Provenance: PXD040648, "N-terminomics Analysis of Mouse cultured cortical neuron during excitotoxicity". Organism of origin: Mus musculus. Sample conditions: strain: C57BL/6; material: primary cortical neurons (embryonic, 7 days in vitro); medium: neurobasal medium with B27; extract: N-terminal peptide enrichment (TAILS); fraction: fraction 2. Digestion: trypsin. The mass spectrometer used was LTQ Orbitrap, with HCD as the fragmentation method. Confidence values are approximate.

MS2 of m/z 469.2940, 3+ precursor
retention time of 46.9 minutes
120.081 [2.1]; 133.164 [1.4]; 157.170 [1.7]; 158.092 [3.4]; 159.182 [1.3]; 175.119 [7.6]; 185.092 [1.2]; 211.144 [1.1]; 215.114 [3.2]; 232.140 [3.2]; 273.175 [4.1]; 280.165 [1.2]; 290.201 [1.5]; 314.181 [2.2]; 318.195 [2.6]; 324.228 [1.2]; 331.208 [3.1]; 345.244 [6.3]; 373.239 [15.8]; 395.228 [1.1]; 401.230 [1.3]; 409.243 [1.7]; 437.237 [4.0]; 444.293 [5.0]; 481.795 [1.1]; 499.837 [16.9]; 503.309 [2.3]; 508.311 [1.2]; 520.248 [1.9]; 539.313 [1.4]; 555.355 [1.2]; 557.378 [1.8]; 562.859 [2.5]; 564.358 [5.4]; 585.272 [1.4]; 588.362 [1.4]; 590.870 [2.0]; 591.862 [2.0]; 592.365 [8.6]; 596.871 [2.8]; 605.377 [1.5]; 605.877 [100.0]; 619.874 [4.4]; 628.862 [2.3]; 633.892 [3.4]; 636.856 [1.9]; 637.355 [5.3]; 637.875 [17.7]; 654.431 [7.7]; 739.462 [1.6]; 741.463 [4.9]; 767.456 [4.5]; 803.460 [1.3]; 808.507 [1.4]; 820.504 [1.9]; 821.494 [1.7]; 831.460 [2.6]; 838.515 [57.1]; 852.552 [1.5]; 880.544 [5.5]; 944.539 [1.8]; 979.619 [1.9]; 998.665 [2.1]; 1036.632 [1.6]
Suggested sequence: [Dimethyl:2H(4)]-VM[Oxidation]EK[Dimethyl:2H(4)]PSPLLVGR (90%)
PTMs: a deuterated dimethyl label on the N-terminus, oxidation on M2 and a deuterated dimethyl label on K4
Calculated monoisotopic mass: 1404.8614 Da
Mass error: -0.9 ppm
Explained intensity: 72%
Bonds covered: 11 of 11
Peak annotations:
158.09	y1-17
175.12	y1
185.09	internal PS
211.14	internal PL
215.11	y2-17
232.14	y2
290.20	internal EK[Dimethyl:2H(4)]
314.18	y3-17
324.23	internal PLL
331.21	y3
345.24	internal K[Dimethyl:2H(4)]PS
395.23	internal PSPL
437.24	internal M[Oxidation]EK[Dimethyl:2H(4)]
444.29	y4
481.80	b8^2
499.84	y9^2
508.31	internal PSPLL
555.36	y10-18^2
557.38	y5
564.36	y10^2
605.88	y11-64^2
637.88	y11^2
654.43	y6
741.46	y7
820.50	y8-18
821.49	y8-17
838.52	y8
998.67	y9